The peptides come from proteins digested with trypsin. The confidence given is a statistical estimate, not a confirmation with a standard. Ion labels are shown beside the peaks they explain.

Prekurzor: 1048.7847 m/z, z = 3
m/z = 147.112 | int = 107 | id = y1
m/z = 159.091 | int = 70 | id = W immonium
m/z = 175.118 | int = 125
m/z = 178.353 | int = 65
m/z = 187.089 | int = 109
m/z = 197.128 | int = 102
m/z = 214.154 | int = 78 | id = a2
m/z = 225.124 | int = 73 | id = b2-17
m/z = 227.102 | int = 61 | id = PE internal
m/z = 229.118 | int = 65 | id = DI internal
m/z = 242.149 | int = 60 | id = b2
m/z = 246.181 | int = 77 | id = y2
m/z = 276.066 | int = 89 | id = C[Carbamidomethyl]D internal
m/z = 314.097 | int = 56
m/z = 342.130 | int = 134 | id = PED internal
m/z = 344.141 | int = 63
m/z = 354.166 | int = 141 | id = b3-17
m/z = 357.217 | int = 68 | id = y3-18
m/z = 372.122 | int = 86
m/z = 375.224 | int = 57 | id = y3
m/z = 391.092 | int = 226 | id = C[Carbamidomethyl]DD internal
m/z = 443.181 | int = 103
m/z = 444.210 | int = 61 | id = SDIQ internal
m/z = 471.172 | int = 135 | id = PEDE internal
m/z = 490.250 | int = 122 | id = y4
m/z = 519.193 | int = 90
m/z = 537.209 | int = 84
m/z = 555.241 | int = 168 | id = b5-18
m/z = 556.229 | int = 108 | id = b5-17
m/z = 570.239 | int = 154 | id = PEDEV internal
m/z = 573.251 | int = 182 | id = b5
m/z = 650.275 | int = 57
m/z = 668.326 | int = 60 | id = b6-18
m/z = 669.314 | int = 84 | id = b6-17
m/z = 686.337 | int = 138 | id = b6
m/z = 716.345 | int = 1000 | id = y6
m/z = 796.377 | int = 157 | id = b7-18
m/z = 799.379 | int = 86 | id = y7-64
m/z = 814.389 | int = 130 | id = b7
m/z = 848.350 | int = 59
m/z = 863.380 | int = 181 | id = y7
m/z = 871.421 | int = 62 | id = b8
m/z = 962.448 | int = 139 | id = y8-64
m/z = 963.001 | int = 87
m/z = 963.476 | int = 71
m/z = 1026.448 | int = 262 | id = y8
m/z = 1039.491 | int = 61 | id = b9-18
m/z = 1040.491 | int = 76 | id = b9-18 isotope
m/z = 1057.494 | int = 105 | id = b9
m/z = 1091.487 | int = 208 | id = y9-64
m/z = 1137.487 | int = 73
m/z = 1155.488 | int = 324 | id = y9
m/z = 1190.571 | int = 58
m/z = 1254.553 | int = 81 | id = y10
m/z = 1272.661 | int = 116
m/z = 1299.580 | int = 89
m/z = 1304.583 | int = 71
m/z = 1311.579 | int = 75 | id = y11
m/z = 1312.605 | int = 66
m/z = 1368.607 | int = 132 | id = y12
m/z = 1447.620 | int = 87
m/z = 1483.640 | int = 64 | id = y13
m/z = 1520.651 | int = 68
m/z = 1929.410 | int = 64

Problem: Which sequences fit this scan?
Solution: QIESDIQGWC[Carbamidomethyl]DDLTDGGVEYM[Oxidation]PEDEVK [99%]